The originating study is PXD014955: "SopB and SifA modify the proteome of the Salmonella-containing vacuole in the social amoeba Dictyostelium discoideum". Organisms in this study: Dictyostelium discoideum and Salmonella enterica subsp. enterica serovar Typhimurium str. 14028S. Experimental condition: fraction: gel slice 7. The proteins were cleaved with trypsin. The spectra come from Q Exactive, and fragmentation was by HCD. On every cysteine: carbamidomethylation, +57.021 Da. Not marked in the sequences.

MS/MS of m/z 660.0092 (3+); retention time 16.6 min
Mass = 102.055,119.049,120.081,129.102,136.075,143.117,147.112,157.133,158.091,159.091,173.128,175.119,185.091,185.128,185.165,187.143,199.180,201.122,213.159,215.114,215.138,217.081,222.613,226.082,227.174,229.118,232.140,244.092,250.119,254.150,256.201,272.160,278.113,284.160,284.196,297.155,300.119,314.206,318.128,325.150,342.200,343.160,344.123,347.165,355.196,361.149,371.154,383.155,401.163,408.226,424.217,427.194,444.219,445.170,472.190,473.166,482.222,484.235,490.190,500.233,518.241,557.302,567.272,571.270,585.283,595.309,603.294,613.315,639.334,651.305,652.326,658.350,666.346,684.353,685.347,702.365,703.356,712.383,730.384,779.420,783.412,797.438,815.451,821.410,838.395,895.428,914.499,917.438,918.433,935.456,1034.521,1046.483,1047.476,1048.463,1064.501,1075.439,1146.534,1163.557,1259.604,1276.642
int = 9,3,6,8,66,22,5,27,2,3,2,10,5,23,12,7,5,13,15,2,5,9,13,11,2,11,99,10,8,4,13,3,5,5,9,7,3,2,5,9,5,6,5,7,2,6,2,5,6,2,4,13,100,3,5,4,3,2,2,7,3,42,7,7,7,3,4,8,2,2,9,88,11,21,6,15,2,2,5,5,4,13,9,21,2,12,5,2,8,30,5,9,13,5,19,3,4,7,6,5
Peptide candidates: {"LASETTVLVENYTLPDGR": "99%"}
Modifications: none
Explained intensity: 76%
Backbone bonds with an ion: 14 of 17
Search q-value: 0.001
Source protein: Actin-related protein 2 (arpB, O96621)
Protein positions: 231-248
Interpreted peaks: imm E 102.055, imm Y 136.075, a2 157.133, y1-17 158.091, int TV-28 173.128, y1 175.119, b2 185.128, int VL-28 185.165, int TL-28 187.143, int TV 201.122, int VL 213.159, y2-17 215.114, int TL 215.138, int SE 217.081, y4^2+ 222.613, int EN-18 226.082, int VE 229.118, y2 232.140, int EN 244.092, int NY-28 250.119, b3-18 254.150, b3 272.160, int NY 278.113, int SET-18 300.119, int TVL 314.206, int SET 318.128, int VEN-18 325.150, int LVE 342.200, int VEN 343.160, y3 347.165, y4-17 427.194, y4 444.219, b5-18 484.235, y5 557.302, b6-18 585.283, b6 603.294, y6 658.350, b7-18 684.353, b7 702.365, b8-18 797.438, b8 815.451, y7 821.410, y8-18 917.438, y8-17 918.433, y8 935.456, y9-18 1046.483, y9-17 1047.476, y9 1064.501, y10-17 1146.534, y10 1163.557, y11 1276.642